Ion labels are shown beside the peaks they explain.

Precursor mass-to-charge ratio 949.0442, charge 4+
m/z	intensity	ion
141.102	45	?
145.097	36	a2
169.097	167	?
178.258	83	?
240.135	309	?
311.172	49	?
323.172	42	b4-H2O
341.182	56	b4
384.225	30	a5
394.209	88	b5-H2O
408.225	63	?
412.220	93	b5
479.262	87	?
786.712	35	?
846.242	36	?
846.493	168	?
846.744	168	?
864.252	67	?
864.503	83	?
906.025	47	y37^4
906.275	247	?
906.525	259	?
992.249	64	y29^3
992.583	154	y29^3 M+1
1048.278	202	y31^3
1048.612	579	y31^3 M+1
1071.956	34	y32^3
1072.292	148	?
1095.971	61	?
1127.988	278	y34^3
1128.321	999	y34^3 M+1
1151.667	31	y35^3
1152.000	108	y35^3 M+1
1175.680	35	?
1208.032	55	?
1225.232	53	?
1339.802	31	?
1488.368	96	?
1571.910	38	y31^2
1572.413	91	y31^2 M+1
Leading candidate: TAPAAPAAPAPAEKTPVKKKARKSAGAAKRKASGPPVSE
Probability correct: 60%
Not ruled out: n/a
Observed mass: 3792.148 Da

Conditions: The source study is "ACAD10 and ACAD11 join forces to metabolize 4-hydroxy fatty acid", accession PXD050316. Origin (species): Homo sapiens. Cleavage enzyme: Glu-C. Data were collected with HCD fragmentation on Orbitrap Fusion Lumos.